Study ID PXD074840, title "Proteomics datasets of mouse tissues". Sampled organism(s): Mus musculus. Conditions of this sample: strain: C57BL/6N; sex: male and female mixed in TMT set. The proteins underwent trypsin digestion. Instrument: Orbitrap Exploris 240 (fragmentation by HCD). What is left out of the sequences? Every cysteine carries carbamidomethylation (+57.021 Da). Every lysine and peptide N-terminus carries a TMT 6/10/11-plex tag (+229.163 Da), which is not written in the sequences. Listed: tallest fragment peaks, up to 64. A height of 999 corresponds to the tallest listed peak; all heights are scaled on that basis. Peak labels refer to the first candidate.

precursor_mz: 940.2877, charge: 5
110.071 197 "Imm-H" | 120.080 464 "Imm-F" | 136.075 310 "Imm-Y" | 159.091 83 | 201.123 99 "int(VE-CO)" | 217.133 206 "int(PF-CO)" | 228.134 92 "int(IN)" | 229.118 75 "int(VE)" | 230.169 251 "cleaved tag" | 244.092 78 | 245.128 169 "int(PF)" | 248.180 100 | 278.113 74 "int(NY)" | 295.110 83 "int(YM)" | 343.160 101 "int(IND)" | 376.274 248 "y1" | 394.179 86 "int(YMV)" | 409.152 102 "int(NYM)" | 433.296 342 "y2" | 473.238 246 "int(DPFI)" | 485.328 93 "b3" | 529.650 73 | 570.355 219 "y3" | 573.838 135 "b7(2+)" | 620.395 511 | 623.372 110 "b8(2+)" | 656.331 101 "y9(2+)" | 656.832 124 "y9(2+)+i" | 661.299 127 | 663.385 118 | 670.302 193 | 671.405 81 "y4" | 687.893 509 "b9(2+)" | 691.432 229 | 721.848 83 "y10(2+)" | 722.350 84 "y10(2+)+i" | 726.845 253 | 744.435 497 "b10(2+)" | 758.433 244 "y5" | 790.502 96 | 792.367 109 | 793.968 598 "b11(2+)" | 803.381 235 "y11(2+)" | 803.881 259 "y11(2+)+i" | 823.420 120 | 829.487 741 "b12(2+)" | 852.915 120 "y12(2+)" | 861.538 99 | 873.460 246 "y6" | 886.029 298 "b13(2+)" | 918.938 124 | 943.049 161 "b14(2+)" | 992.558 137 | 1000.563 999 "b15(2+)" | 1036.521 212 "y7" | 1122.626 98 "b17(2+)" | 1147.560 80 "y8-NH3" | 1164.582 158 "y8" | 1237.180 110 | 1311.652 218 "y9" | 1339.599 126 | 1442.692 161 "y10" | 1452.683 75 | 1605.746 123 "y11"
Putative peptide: AAICSGKVEIVAINDPFIDLNYMVYMFQYDSTHGK (high, 99%)
PTMs: only the fixed ones
Calculated monoisotopic mass: 4696.3988 Da
Precursor error: +0.7 ppm
Backbone bonds with an ion: 23 of 34
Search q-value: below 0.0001
Precursor neutral mass: 4696.402 Da
Order not fixed by the main ion series: A1-I3, C4-K7, P16-F17, I18-M23